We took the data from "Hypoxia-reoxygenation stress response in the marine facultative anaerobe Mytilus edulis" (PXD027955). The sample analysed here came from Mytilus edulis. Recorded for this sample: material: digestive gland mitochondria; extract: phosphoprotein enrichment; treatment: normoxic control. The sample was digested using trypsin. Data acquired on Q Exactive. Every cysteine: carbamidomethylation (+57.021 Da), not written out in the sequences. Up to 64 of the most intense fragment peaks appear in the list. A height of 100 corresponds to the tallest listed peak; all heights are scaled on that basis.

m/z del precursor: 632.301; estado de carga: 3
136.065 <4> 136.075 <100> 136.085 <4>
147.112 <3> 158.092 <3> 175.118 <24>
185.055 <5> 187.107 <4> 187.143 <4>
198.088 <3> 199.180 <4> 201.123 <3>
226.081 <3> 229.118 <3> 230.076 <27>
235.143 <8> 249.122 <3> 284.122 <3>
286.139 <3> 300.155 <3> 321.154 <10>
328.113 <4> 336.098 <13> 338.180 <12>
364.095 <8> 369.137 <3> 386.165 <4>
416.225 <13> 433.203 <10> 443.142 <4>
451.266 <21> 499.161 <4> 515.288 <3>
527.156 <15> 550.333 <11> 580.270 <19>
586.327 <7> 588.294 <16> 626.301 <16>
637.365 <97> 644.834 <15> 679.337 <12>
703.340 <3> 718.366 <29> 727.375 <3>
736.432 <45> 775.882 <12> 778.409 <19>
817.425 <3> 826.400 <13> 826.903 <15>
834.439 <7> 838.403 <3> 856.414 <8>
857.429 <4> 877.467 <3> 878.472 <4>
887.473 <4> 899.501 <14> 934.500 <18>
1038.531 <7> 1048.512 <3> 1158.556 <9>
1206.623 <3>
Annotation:
175.12 → y1+
338.18 → y2+
451.27 → y3+
727.38 → y5+
856.41 → y6+
588.29 → y8++
644.83 → y9++
718.37 → y10++
775.88 → y11++
826.40 → y12++
158.09 → y1-NH3+
321.15 → y2-NH3+
838.40 → y6-H2O+
1158.56 → y8-NH3+
226.08 → b2-H2O+
328.11 → b3-NH3+
443.14 → b4-NH3+
626.30 → precursor-H2O+++
136.08 → immonium Y
826.90 → y12++ iso1
Leading candidate: QDTDFIYREFELYR
Confidence in the match: 0.99
Lower-ranked matches: -
Mods: none
Calculated mass: 1893.8897 Da
Explained intensity: 42%
Bonds covered: 10 of 13
Residues the ladder does not order: Q1-D2, Y7-R8, F10-E11